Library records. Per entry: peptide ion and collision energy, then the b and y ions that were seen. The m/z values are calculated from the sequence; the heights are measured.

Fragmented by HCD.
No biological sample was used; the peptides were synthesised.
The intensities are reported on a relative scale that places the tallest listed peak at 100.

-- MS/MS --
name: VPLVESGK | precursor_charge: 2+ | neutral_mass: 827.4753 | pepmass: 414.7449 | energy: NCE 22
#m/z	интенсивность %	отнесение
197.128	6	b2
291.166	2	y3
310.213	2	b3
316.684	1	y6(2+)
365.211	100	y7(2+)
420.209	3	y4
519.277	6	y5
632.361	16	y6
729.414	19	y7

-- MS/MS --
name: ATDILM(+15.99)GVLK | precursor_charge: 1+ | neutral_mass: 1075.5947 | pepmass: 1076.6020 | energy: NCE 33
#m/z	интенсивность %	отнесение
147.113	12	y1
260.197	28	y2
288.119	71	b3
359.265	16	y3
401.203	90	b4
416.287	100	y4
514.287	52	b5
563.322	58	y5
661.323	23	b6
676.406	34	y6
718.344	40	b7
817.412	42	b8
904.517	7	y8
930.496	9	b9

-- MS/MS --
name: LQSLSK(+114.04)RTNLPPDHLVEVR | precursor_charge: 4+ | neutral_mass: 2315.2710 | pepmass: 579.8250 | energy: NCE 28
#m/z	интенсивность %	отнесение
175.119	5	y1
242.150	17	b2
274.187	9	y2
329.182	4	b3
376.724	4	y6(2+)
403.230	3	y3
482.764	3	y8(2+)
502.298	9	y4
522.286	3	b13(3+)
531.291	30	y9(2+)
571.817	3	b9(2+)
596.667	3	y14(3+)
615.382	7	y5
625.678	10	y15(3+)
663.373	9	y16(3+)
692.383	100	y17(3+)
735.070	6	y18(3+)
752.441	2	y6
773.428	3	y13(2+)
782.926	3	b13(2+)
938.013	3	y15(2+)
964.521	8	y8
1061.574	7	y9

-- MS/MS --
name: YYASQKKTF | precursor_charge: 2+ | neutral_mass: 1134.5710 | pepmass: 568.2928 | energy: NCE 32
#m/z	интенсивность %	отнесение
166.086	15	y1
267.134	25	y2
327.134	67	b2
369.711	9	y6(2+)
395.229	20	y3
398.171	15	b3
405.229	32	y7(2+)
435.229	2	b7(2+)
485.203	2	b4
485.753	17	b8(2+)
486.761	46	y8(2+)
523.324	21	y4
613.262	2	b5
651.382	8	y5
738.414	40	y6
741.357	2	b6
809.452	100	y7
869.452	14	b7
970.499	3	b8
972.515	21	y8

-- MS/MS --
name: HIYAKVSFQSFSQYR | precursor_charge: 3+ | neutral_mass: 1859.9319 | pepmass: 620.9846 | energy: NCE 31
#m/z	интенсивность %	отнесение
175.119	13	y1
251.150	67	b2
307.176	1	b5(2+)
338.182	8	y2
356.711	8	b6(2+)
400.227	6	b7(2+)
414.214	11	b3
466.241	9	y3
473.761	5	b8(2+)
485.251	21	b4
531.754	1	y8(2+)
537.790	4	b9(2+)
553.273	35	y4
613.346	15	b5
688.852	17	y11(2+)
700.341	38	y5
712.414	6	b6
724.370	16	y12(2+)
787.373	100	y6
799.446	4	b7
805.902	29	y13(2+)
862.444	8	y14(2+)
915.432	48	y7
946.515	3	b8
1062.500	20	y8
1149.532	52	y9
1248.601	23	y10

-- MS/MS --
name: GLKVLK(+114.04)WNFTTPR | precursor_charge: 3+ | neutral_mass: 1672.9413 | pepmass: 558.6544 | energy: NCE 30
#m/z	интенсивность %	отнесение
171.113	7	b2
175.119	4	y1
272.172	18	y2
299.208	9	b3
311.171	3	y5(2+)
373.219	28	y3
377.253	5	b6(2+)
398.276	32	b4
461.233	3	y7(2+)
470.292	8	b7(2+)
474.267	100	y4
511.360	35	b5
527.314	8	b8(2+)
582.301	21	y8(2+)
600.848	5	b9(2+)
621.336	100	y5
638.844	11	y9(2+)
688.378	6	y10(2+)
735.378	63	y6
750.422	2	b12(2+)
752.425	20	y11(2+)
753.498	19	b6
921.458	29	y7
939.577	6	b7
1053.620	2	b8
1163.596	2	y8
1276.680	1	y9